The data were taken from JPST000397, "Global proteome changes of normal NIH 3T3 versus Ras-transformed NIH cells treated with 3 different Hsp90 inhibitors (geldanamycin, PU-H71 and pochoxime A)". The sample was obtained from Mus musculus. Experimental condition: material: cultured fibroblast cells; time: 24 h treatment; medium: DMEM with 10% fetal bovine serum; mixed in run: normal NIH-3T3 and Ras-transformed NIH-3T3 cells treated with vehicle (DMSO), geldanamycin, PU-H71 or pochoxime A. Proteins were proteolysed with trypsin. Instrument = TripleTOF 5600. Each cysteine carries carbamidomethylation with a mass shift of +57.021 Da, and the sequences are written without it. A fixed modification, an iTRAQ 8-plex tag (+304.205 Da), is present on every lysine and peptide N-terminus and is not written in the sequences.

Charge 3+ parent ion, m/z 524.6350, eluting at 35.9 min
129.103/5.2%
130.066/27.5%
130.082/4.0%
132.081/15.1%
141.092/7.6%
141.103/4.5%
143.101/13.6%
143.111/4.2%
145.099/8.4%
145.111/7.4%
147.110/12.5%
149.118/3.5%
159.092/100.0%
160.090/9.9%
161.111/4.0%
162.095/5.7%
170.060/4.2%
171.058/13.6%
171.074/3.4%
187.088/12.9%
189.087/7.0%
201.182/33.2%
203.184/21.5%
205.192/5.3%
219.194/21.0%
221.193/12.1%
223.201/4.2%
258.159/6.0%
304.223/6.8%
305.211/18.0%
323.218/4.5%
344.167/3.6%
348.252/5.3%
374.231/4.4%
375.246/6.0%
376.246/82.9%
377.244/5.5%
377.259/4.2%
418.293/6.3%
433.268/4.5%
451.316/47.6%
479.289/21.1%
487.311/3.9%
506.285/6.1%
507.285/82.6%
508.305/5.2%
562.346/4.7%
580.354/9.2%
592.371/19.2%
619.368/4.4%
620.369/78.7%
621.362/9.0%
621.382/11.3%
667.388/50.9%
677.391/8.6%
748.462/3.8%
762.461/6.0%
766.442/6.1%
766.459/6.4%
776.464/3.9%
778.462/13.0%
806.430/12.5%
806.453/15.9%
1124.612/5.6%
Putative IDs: {"AMLWVSEK": "99%"}
Mods: only the fixed ones | Calculated monoisotopic mass: 1570.9003 Da | From protein: ATP-dependent 6-phosphofructokinase, liver type (Pfkl, P12382) | Protein positions: 682-689 | Taxon: Mus musculus | Stretches of unproven order: none
Peak annotations: 451.316 y1, 580.354 y2, 667.388 y3, 766.459 y4, 376.246 b1, 507.285 b2, 620.369 b3, 806.453 b4, 562.346 y2-H2O, 348.252 a1, 479.289 a2, 592.371 a3, 159.092 imm. W, 305.211 cleaved tag